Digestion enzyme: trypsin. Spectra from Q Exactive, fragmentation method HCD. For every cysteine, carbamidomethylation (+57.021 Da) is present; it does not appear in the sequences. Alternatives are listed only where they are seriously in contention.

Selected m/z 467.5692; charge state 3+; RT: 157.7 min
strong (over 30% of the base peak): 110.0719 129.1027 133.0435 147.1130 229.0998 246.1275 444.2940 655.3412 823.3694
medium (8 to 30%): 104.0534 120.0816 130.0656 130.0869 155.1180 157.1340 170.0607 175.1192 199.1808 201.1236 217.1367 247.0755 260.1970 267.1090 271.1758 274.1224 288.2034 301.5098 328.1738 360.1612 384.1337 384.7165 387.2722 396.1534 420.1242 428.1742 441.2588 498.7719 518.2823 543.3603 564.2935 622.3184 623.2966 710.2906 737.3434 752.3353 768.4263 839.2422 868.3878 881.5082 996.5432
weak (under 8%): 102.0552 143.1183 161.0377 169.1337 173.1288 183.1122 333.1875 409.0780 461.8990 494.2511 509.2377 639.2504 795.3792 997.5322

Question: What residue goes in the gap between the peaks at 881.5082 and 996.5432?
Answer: Taking the difference yields 115.0350, in agreement with aspartate (D), residue mass 115.0269.

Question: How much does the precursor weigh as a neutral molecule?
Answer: From (m/z − 1.00728) × 3 we get 1399.686 Da.

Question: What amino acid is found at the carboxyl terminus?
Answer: K, that is, lysine.

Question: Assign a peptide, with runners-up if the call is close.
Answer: CLMDLLHEELK [high]

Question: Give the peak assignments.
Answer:
imm E	102.0552
imm M	104.0534
imm H	110.0719
y1-H2O	129.1027
y1-NH3	130.0869
a1	133.0435
y1	147.1130
a2	246.1275
MD internal	247.0755
y2	260.1970
HE internal	267.1090
b2	274.1224
y5 2+	328.1738
LMD internal	360.1612
y6 2+	384.7165
HEE internal	396.1534
y7 2+	441.2588
y8 2+	498.7719
LHEE internal	509.2377
y4	518.2823
y9 2+	564.2935
y5	655.3412
y6	768.4263
y7	881.5082
y8	996.5432

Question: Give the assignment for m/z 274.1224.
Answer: m/z 274.1224 corresponds to b2, i.e. the first 2 residues (CL), charge 1+.

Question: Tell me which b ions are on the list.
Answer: b2.

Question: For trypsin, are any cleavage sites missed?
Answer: None present.